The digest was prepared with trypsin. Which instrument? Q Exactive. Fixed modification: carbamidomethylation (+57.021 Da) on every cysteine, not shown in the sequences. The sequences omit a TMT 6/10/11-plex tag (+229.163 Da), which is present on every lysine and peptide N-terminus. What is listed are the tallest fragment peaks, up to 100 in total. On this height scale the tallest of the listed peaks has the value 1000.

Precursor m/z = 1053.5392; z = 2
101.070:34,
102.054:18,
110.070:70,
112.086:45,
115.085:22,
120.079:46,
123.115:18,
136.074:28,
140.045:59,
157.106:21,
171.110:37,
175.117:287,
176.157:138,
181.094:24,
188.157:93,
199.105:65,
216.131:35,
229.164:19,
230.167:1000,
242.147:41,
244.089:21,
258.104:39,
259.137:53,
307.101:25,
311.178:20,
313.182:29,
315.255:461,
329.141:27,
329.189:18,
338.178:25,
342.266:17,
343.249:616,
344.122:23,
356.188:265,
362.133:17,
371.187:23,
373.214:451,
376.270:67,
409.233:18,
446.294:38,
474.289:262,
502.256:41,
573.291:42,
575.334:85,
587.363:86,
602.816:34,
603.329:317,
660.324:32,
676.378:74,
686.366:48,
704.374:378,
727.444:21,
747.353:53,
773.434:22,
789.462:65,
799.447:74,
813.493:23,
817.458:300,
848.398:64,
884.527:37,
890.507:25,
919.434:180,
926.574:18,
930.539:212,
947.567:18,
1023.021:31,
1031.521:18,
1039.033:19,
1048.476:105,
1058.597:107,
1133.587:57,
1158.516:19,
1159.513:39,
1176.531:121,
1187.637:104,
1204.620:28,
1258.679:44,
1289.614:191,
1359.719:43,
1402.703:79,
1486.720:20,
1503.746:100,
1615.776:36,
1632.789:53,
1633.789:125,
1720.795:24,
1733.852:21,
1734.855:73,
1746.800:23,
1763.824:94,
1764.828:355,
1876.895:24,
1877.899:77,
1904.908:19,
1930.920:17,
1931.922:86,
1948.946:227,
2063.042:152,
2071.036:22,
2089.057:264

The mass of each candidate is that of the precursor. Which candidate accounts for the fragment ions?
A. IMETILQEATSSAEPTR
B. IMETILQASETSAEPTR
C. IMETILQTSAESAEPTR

Pick A, IMETILQEATSSAEPTR. How many b and y ions does each candidate match? 26 for A, 20 for B and 20 for C.

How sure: fairly high
Peaks accounted for:
  101.070 immonium Q
  102.054 immonium E
  112.086 immonium R-17
  157.106 y1-18
  171.110 int(PT-28)
  175.117 y1
  181.094 int(PT-18)
  199.105 int(PT)
  230.167 cleaved tag
  242.147 int(LQ)
  258.104 int(QE)
  259.137 y2-17
  315.255 a1
  329.141 int(QEA)
  343.249 b1
  344.122 int(MET-18)
  356.188 y3-17
  362.133 int(MET)
  371.187 int(LQE)
  373.214 y3
  446.294 a2
  474.289 b2
  502.256 y4
  573.291 y5
  575.334 a3
  603.329 b3
  660.324 y6
  676.378 a4
  686.366 b4-18
  704.374 b4
  747.353 y7
  789.462 a5
  799.447 b5-18
  817.458 b5
  848.398 y8
  919.434 y9
  930.539 b6
  1048.476 y10
  1058.597 b7
  1158.516 y11-18
  1159.513 y11-17
  1176.531 y11
  1187.637 b8
  1258.679 b9
  1289.614 y12
  1359.719 b10
  1402.703 y13
  1486.720 y14-17
  1503.746 y14
  1632.789 y15
  1733.852 b14
  1746.800 y16-17
  1763.824 y16